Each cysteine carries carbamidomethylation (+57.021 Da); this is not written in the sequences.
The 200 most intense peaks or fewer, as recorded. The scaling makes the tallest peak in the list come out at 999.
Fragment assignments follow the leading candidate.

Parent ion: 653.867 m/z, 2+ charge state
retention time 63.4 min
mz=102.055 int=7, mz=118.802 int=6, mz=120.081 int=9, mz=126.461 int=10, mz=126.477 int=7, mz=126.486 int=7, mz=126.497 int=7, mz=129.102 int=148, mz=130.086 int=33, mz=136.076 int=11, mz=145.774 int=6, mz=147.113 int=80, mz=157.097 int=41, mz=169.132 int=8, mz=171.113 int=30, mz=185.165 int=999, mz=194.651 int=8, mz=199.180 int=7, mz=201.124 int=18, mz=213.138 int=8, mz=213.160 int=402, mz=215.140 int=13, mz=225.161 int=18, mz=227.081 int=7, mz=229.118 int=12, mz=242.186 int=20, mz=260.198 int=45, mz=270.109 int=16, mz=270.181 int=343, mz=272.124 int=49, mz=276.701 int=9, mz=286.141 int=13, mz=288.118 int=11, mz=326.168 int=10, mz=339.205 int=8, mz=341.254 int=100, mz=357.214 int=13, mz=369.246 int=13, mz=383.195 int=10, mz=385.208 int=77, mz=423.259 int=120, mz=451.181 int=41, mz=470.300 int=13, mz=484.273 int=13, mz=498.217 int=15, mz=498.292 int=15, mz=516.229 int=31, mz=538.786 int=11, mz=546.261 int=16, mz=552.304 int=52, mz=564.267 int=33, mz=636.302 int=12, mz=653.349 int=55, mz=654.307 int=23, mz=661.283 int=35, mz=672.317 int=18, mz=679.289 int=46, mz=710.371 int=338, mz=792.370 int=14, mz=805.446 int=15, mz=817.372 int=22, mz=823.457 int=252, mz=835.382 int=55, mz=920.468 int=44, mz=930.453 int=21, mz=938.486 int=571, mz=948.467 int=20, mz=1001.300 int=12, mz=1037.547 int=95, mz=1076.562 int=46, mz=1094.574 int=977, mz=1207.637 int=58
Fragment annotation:
Imm-E	102.055
y1-H2O	129.102
y1-NH3	130.086
Imm-Y	136.076
y1	147.113
int(GV)	157.097
int(LG)	171.113
a2	185.165
int(DL-CO)	201.124
b2	213.160
int(DL)	229.118
a3	242.186
y2	260.198
int(GTE-H2O)	270.109
b3	270.181
int(GVD)	272.124
int(DLG)	286.141
int(GTE)	288.118
a4	341.254
b4	369.246
int(LGVD)	385.208
y3	423.259
int(GTEY)	451.181
b5	484.273
y10-H2O++	538.786
y4	552.304
y6	710.371
y7-H2O	805.446
y7	823.457
y8-H2O	920.468
y8	938.486
y9	1037.547
y10-H2O	1076.562
y10	1094.574
Top hit: VLGVDLGTEYIK
Est. probability: 99%
Explained intensity: 88%; Protein's organism: Sordaria macrospora; Neutral mass: 1305.719 Da; Peptide ends: one end was not made by the enzyme

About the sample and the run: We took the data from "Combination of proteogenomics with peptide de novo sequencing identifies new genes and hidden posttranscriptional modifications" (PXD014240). Species sampled: Sordaria macrospora. Sample details: strain: R19027 (wild type); genotype: wild type; genome: PRJNA391581; material: mycelium; time: 7 days; medium: BMM liquid medium; method: trypsin digestion, pH 8. Proteins were cut into peptides with trypsin.